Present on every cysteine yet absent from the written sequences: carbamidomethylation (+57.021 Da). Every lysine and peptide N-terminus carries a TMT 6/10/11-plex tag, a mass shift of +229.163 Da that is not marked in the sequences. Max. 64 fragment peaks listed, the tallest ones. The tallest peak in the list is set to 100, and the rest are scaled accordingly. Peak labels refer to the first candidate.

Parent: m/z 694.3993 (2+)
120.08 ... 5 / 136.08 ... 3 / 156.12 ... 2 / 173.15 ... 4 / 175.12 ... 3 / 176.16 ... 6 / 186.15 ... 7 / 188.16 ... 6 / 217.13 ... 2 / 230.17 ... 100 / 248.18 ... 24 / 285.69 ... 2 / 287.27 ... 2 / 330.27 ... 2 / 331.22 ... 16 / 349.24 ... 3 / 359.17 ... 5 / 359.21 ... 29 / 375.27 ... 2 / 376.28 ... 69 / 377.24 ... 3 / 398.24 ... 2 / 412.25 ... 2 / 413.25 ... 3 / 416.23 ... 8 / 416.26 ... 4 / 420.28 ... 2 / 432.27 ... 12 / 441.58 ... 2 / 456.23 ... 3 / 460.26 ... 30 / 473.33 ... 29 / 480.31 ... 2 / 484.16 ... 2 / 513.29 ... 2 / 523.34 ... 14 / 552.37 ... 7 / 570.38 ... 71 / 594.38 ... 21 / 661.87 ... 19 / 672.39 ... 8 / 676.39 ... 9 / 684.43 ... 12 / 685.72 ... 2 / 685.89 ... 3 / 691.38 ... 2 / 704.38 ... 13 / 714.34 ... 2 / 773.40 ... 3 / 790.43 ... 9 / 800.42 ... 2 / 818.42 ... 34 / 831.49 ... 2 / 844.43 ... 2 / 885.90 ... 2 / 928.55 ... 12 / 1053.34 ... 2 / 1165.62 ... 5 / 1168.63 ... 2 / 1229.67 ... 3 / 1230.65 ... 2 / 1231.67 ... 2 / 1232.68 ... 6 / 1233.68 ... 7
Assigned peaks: [(120.08, "immonium F"), (230.17, "whole tag"), (331.22, "a1"), (359.17, "int PFN"), (359.21, "b1"), (376.28, "y1"), (432.27, "a2"), (456.23, "int PFNP"), (460.26, "b2"), (473.33, "y2"), (552.37, "y3-H2O"), (570.38, "y3"), (676.39, "a4"), (684.43, "y4"), (685.89, "precursor-NH3(2+)"), (704.38, "b4"), (790.43, "a5"), (800.42, "b5-H2O"), (818.42, "b5"), (831.49, "y5"), (928.55, "y6")]
Sequence: ETPFNPPK
How sure: 0.90
Formula: C59[13C]8H104N12[15N]2O17
Calculated mass: 1386.7913 Da
Mass error: -5.2 ppm
Matched intensity: 70%
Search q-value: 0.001
From protein: Poly(A)-specific ribonuclease PARN (PARN, O95453)
Taxon: Homo sapiens
Measured neutral mass: 1386.784 Da
Residues whose order the peaks leave open: none

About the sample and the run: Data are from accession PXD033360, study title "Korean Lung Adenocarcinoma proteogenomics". The sample was prepared from Homo sapiens. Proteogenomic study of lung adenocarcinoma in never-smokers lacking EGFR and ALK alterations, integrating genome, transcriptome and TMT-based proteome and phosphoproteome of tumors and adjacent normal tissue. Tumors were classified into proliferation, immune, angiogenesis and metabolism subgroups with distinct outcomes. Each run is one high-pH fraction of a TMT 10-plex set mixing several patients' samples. Recorded for this sample: material: lung tissue; clinical group: never-smoker lung adenocarcinoma without EGFR or ALK alteration; extract: tryptic peptides, high-pH reversed-phase fraction, global proteome; fraction: 19. The peptides result from digestion with trypsin. Fragmentation by HCD; spectra measured on Q Exactive.